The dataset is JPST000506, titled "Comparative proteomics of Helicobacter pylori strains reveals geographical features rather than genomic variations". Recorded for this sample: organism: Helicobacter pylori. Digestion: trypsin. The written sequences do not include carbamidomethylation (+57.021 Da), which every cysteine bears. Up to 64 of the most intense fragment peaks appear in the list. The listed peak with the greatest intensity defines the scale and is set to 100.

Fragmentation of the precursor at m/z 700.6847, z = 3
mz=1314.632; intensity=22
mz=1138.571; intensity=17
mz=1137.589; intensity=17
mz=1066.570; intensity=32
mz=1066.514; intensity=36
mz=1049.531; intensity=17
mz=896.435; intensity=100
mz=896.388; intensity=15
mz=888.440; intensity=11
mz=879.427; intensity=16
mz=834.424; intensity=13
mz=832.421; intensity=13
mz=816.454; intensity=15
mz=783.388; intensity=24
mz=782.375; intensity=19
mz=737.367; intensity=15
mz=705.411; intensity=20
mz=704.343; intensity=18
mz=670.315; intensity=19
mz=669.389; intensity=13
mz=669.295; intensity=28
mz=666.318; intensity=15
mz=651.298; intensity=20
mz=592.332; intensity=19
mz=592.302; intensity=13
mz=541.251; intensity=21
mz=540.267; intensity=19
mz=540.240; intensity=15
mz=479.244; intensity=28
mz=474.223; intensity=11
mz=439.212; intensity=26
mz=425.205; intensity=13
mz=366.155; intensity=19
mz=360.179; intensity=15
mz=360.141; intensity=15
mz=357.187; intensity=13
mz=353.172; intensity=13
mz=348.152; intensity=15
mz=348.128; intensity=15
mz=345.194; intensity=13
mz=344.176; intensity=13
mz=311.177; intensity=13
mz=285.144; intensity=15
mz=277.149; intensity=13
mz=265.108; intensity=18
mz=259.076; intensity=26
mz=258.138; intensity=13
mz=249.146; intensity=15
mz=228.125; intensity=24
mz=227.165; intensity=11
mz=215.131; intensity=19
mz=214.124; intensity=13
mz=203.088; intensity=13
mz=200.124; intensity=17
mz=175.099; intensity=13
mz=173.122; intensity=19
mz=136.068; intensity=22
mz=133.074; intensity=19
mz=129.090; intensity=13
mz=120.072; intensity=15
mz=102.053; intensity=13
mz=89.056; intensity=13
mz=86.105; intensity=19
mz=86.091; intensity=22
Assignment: TTYLLLEEAGINLETYEK (highly likely, 90%)
Molecular formula: C95H150N20O33
Theoretical neutral mass: 2099.0674 Da
Bonds covered: 7 of 17
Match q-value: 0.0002
Order taken from the database: T1-L4, A9-I11, N12-E14, Y16-K18
Matched peaks: immonium E (102.053); b3-H2O+ (348.152); y3+ (439.212); b4+ (479.244); y4+ (540.267); b5+ (592.332); y5-H2O+ (651.298); b6+ (705.411); b7-H2O+ (816.454); y7-NH3+ (879.427); y7+ (896.435); y9-NH3+ (1049.531); y10+ (1137.589)